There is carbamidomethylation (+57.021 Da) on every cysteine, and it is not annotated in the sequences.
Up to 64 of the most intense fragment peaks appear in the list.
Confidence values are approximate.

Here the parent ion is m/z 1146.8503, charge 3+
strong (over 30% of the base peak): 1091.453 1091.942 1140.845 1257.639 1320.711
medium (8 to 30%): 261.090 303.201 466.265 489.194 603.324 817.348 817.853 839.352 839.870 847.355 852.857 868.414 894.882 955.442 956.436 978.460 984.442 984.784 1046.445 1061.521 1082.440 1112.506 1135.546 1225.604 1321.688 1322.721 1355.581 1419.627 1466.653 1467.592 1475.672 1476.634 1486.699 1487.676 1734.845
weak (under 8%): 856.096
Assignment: EMIDPDKFCSLCHATFNDPVMAQQHYVGK [0.90]
Chemical formula: C149H224N40O46S4
Calculated monoisotopic mass: 3437.5301 Da
Error: -0.3 ppm
Matched intensity: 56%
Bonds covered: 10 of 28
From protein: Zinc finger protein 346 (ZNF346, Q9UL40)
Position in protein: 179-207
Protein's organism: Homo sapiens
Precursor neutral mass: 3437.529 Da
Order not shown by the fragments: E1-M2, I3-D4, P5-H13, T15-F16, N17-D18, P19-V20, M21-Q24, V27-K29
Marked peaks: b(2) at 261.090 | y(3) at 303.201 | y(4) at 466.265 | b(4) at 489.194 | y(5) at 603.324 | b(13)^2 at 817.348 | b(13)^2 M+1 at 817.853 | b(14)^2 at 852.857 | b(15)-NH3^2 at 894.882 | y(9) at 1061.521 | b(18)-H2O^2 at 1082.440 | b(18)^2 at 1091.453 | precursor-H2O^3 at 1140.845 | y(11) at 1257.639 | y(25)-H2O^2 at 1466.653 | y(25)^2 at 1475.672 | y(13) at 1486.699 | y(15) at 1734.845

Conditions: The sample was taken from Homo sapiens. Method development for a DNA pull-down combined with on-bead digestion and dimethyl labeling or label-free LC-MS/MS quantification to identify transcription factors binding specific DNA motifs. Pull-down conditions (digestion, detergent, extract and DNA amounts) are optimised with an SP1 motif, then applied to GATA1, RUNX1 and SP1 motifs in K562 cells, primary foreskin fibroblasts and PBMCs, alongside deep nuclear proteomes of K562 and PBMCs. The sample: strain: K562; treatment: none (nuclear proteome); extract: nuclear extract, FASP digest; method: label-free, SAX fractionation; fraction: SAX pH 4. Proteolysis: trypsin. Fragment ions were generated by HCD.